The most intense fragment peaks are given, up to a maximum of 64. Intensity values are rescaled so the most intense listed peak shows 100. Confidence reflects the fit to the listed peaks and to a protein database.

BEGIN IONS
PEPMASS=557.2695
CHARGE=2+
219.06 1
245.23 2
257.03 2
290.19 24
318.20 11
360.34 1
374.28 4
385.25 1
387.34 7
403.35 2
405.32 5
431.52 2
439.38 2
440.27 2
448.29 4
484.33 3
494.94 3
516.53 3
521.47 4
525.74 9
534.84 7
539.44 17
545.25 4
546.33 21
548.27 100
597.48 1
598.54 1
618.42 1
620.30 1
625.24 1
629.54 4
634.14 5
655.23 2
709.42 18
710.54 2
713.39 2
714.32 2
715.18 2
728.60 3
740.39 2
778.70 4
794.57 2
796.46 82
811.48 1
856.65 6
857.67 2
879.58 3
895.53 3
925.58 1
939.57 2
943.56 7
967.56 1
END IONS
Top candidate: (cam)-LFSYGDAQR
Est. probability: 85%
Elemental formula: C49H72N14O16 | Calculated monoisotopic mass: 1112.5251 Da | Precursor mass error: -0.6 ppm | Explained intensity: 71% | Cleavages seen: 6 of 8 | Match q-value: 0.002 | Measured neutral mass: 1112.524 Da | Order not shown by the fragments: G5-D6, Q8-R9
Assigned peaks: {"y3": 374.28, "y5": 546.33, "y6": 709.42, "y7": 796.46, "y8": 943.56, "b2": 318.20, "b3": 405.32, "b6": 740.39, "b7": 811.48, "b3-H2O": 387.34, "a2": 290.19, "precursor-H2O++": 548.27, "y6 iso1": 710.54}

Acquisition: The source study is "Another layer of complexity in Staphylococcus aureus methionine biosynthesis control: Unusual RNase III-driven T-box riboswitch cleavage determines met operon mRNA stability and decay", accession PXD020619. The sample is from Staphylococcus aureus subsp. aureus str. Newman. The peptides result from digestion with trypsin. Low-resolution MS/MS; allow 0.5 m/z on fragment masses.